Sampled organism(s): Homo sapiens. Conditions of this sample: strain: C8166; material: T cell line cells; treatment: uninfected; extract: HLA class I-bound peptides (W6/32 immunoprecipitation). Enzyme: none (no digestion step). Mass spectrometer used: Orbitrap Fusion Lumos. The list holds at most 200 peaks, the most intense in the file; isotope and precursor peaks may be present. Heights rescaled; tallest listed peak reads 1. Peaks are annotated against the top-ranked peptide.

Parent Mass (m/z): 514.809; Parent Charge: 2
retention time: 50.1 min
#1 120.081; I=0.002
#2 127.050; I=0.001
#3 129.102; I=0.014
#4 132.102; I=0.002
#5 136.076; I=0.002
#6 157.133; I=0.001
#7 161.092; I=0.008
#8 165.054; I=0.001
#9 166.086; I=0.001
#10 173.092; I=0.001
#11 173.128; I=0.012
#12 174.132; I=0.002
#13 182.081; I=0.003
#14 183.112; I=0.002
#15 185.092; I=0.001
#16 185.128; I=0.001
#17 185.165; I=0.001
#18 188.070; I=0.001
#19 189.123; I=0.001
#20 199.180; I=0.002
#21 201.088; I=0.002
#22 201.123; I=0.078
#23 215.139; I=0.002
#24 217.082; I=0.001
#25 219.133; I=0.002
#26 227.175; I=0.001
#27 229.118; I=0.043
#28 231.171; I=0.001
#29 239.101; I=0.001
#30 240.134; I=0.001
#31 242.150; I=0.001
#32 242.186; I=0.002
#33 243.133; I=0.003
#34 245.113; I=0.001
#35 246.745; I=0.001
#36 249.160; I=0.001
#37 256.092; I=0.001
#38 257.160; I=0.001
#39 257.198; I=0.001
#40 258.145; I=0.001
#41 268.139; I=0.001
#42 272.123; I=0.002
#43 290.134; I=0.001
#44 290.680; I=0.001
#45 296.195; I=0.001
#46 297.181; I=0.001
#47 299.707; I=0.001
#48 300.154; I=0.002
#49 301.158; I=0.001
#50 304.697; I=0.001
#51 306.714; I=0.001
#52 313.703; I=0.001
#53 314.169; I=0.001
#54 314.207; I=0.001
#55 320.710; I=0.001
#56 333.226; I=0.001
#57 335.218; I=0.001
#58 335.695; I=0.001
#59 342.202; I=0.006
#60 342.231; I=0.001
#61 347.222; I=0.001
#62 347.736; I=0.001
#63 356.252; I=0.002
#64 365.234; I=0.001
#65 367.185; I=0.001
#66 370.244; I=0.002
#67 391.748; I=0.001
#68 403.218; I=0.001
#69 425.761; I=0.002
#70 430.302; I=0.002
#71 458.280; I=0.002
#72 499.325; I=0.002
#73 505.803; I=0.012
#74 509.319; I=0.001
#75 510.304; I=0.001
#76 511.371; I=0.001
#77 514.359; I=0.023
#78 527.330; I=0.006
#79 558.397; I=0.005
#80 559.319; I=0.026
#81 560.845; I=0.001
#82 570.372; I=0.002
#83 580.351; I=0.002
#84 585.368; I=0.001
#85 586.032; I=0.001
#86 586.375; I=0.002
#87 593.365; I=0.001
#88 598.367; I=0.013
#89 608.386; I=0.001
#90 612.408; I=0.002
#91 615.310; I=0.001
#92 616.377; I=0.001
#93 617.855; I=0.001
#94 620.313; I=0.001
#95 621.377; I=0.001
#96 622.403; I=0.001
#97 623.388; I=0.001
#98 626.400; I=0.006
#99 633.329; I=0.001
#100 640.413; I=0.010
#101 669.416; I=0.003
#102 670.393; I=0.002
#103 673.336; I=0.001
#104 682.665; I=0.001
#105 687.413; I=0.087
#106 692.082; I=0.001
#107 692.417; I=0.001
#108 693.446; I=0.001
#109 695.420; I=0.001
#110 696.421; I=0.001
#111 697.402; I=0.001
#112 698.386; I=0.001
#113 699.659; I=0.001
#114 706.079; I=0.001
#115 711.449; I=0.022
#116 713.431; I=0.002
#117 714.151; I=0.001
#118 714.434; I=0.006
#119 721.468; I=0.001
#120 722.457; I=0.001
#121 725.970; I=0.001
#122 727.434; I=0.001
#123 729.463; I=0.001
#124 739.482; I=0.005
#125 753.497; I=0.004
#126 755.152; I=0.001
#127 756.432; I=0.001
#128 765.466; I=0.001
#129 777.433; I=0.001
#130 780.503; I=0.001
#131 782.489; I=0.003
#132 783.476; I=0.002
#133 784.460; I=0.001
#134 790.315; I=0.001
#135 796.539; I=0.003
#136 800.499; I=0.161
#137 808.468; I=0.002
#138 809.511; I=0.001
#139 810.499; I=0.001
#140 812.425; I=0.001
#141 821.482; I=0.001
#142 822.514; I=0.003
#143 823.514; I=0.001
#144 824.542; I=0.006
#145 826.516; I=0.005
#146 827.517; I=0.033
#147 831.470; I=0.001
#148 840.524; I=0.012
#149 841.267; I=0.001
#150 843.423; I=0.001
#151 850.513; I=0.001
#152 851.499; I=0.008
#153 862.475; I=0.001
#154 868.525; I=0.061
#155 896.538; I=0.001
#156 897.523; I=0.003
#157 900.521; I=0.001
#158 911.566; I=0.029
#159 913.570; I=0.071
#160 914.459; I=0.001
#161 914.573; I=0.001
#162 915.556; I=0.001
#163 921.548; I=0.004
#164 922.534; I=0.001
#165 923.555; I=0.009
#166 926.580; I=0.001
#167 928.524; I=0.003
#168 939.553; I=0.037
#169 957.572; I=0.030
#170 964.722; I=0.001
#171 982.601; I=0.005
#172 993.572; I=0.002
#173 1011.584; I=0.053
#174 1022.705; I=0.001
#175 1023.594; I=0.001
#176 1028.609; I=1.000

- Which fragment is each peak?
  - y2, 161.092
- y3, 290.134
- y4, 403.218
- y5, 559.319
- y6, 687.413
- y7, 800.499
- b2, 229.118
- b3, 342.202
- b5, 626.400
- b5^2, 313.703
- b6, 739.482
- b6^2, 370.244
- b7, 868.525
- b8, 939.553
- y3-H2O, 272.123
- y6-NH3, 670.393
- y6-NH3^2, 335.695
- y7-H2O, 782.489
- y7-NH3, 783.476
- y7-H2O^2, 391.748
- b5-H2O, 608.386
- b5-H2O^2, 304.697
- b6-H2O, 721.468
- b6-NH3, 722.457
- b7-H2O, 850.513
- b7-NH3, 851.499
- b7-H2O^2, 425.761
- b8-H2O, 921.548
- b8-NH3, 922.534
- a2, 201.123
- a3, 314.207
- a7, 840.524
- a8, 911.566
- parent-H2O^2, 505.803
- parent, 1028.609
- internal LEA, 314.169
- internal LLKR, 511.371
- internal KRLE, 527.330

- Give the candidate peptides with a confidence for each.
  DLLKRLEAA
Estimated confidence: 99%

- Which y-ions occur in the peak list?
  y2, y3, y4, y5, y6 and y7.

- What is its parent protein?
  Cytoplasmic tRNA 2-thiolation protein 1 (CTU1, Q7Z7A3), residues 250 to 258.